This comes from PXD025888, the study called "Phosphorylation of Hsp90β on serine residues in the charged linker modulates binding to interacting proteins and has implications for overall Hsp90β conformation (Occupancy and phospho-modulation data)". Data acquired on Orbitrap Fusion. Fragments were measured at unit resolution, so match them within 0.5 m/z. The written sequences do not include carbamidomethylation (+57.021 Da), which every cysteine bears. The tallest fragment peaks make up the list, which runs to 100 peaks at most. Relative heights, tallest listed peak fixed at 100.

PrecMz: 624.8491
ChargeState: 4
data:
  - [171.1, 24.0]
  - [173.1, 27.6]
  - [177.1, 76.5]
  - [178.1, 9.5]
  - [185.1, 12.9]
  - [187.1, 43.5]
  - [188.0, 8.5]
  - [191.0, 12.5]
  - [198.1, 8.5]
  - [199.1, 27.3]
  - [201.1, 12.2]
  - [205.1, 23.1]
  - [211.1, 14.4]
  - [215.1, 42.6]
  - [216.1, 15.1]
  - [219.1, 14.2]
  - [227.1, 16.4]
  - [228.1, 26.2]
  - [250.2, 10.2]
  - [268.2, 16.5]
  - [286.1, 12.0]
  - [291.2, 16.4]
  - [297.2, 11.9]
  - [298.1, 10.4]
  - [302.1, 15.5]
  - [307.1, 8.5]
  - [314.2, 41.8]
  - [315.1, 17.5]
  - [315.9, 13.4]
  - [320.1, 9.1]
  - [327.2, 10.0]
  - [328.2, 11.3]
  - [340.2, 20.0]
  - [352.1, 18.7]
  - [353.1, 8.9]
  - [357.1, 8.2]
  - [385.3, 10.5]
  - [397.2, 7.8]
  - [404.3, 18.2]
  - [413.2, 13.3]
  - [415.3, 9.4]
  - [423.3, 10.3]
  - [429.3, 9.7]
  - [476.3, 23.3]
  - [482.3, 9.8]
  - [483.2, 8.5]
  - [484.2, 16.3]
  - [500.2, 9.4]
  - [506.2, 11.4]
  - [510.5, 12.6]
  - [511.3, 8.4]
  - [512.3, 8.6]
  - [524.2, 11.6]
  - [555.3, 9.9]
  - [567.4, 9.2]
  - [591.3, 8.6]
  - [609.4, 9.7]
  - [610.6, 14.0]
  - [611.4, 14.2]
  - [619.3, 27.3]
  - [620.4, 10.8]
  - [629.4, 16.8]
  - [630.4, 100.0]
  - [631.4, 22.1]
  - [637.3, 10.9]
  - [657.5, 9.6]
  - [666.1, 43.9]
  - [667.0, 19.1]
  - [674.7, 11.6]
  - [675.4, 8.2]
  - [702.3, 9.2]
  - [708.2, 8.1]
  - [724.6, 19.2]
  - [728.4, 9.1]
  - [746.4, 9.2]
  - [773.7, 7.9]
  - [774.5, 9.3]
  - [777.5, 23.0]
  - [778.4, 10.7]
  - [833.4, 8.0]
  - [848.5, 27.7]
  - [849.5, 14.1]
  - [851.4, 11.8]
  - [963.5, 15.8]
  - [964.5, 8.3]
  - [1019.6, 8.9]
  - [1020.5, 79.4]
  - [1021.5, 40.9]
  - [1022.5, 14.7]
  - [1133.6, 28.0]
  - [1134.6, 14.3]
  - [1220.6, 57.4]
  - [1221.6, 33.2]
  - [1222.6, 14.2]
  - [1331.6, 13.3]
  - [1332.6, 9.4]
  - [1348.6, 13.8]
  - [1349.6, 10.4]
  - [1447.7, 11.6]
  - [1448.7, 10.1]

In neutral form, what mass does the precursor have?
(m/z − 1.00728) × 4 = 2495.367 Da.

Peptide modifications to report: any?
Reportable modification: yes; a heavy SILAC label on K22 and a heavy SILAC label on K23.

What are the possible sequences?
GFFATLVDVVVQSLGDAFPELK[Label:13C(6)15N(2)]K[Label:13C(6)15N(2)] 0.99

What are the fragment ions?
177.1  a2
187.1  b2-H2O
205.1  b2
291.2  y2
352.1  b3
404.3  y3
482.3  y8++
506.2  b5-H2O
524.2  b5
630.4  y5
631.4  y5 13C
637.3  b6
724.6  y13++
773.7  y14++
777.5  y6
778.4  y6 13C
833.4  b8-H2O
848.5  y7
849.5  y7 13C
851.4  b8
963.5  y8
964.5  y8 13C
1020.5  y9
1021.5  y9 13C
1133.6  y10
1134.6  y10 13C
1220.6  y11
1221.6  y11 13C
1348.6  y12
1349.6  y12 13C
1447.7  y13
1448.7  y13 13C

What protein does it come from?
Alanine--tRNA ligase, cytoplasmic (AARS1, P49588), residues 344 to 366.

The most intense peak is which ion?
m/z 630.4: y5, the last 5 residues (PELKK), charge 1+.

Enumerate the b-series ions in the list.
b2, b3, b5, b6 and b8.